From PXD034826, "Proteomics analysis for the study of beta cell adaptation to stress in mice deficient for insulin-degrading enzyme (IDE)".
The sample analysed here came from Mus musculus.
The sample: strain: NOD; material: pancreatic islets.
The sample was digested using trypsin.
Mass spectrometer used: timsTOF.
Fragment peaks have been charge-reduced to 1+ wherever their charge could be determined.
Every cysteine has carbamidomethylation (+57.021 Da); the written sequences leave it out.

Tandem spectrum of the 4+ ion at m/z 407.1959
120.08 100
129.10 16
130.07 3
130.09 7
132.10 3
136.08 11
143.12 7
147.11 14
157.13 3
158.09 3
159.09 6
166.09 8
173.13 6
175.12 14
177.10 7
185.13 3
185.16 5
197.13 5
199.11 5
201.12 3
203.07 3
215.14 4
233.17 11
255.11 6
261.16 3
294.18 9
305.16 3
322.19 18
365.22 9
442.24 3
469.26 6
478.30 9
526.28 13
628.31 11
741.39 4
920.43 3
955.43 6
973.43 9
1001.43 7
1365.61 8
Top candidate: FISDKDASVVGFFR + a calcium ion in place of two protons (+37.947 Da) (site open)
Estimated probability: 40%
Close rivals: none in contention
Fragment assignments:
120.08 imm. F
322.19 y2+
175.12 y1+
526.28 y4+
233.17 a2+
973.43 a9+
1365.61 y12+
1001.43 b9+
173.13 int(IS-CO)
469.26 y3+
305.16 y2-NH3+
261.16 b2+
158.09 y1-NH3+
203.07 int(SD)
201.12 int(IS)